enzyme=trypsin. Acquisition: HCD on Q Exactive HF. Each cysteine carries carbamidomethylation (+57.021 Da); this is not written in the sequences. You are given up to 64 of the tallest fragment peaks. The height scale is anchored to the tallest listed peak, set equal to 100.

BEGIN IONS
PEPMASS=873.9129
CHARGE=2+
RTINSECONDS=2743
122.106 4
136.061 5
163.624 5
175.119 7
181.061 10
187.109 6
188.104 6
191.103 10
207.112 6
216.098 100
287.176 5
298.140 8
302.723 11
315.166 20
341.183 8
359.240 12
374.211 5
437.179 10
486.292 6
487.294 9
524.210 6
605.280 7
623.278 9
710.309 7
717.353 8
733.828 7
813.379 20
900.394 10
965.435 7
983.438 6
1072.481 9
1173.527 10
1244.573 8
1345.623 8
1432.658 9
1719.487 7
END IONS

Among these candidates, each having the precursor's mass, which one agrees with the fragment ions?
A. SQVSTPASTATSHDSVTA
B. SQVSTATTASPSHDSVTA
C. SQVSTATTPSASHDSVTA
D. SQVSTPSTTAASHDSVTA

(B)
b and y ions matched in the spectrum: 6 for A, 10 for B, 8 for C and 6 for D.

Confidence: 99%
Interpreted peaks:
m/z 187.109: int(VS)
m/z 188.104: a2
m/z 191.103: y2
m/z 216.098: b2
m/z 287.176: a3
m/z 298.140: b3-17
m/z 315.166: b3
m/z 437.179: int(PSHD)
m/z 524.210: int(PSHDS)
m/z 623.278: int(PSHDSV)
m/z 813.379: y8
m/z 900.394: y9
m/z 1072.481: y11
m/z 1173.527: y12
m/z 1244.573: y13
m/z 1345.623: y14
m/z 1432.658: y15